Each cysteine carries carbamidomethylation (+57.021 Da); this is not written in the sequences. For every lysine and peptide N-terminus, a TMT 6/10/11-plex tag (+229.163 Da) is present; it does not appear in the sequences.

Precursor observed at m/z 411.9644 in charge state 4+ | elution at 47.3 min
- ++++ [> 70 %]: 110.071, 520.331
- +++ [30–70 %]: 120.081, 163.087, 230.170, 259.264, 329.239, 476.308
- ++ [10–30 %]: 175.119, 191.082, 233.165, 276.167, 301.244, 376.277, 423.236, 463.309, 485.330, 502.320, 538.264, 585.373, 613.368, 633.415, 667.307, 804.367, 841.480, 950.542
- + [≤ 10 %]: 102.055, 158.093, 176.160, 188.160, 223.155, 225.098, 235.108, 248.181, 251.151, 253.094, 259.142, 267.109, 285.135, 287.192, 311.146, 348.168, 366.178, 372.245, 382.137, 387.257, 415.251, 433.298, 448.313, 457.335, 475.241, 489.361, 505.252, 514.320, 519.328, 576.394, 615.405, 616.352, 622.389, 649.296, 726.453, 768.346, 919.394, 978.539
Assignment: VFHLDHEDFTR
Est. probability: 0.99
Mods: only the fixed ones; Calculated monoisotopic mass: 1643.8259 Da; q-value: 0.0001; Protein match: Uncharacterized protein YwfO (ywfO, P39651); Neutral mass: 1643.828 Da; Order taken from the database: none
Peak annotations: 102.055 immonium E; 110.071 immonium H; 120.081 immonium F; 158.093 y1-NH3; 175.119 y1; 223.155 internal-HL-CO; 225.098 internal-DH-CO; 230.170 whole tag; 251.151 internal-HL; 253.094 internal-DH; 259.142 y2-NH3; 267.109 internal-HE; 276.167 y2; 285.135 internal-FH; 301.244 a1; 329.239 b1; 366.178 internal-HLD; 382.137 internal-DHE; 423.236 y3; 448.313 a2; 476.308 b2; 538.264 y4; 585.373 a3; 613.368 b3; 649.296 y5-H2O; 667.307 y5; 726.453 b4; 804.367 y6; 841.480 b5; 919.394 y7; 950.542 a6; 978.539 b6

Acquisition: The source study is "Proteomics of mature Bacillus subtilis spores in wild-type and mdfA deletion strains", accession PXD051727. The material is from Bacillus subtilis PY79. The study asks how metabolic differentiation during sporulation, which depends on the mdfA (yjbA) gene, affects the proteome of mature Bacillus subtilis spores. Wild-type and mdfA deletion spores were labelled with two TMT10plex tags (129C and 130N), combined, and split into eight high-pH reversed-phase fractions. Sample details: strain: PY79; material: mature spores; extract: high pH reversed-phase peptide fraction; fraction: 4. Peptides were generated by digestion with trypsin. MS/MS acquired on Orbitrap Fusion.